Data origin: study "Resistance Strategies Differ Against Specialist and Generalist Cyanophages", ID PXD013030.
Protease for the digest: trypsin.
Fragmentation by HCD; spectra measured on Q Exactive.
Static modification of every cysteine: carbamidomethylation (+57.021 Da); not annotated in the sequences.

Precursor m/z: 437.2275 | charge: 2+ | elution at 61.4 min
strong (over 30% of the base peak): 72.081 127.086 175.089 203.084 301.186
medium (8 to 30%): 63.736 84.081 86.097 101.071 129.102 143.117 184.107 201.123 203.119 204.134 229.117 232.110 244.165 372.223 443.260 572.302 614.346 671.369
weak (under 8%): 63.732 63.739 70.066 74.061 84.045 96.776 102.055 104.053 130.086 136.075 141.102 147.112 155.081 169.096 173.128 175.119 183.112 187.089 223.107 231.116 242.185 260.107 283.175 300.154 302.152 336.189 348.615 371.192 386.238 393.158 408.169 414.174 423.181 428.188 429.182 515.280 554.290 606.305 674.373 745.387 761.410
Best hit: no reliable match
Measured neutral mass: 872.440 Da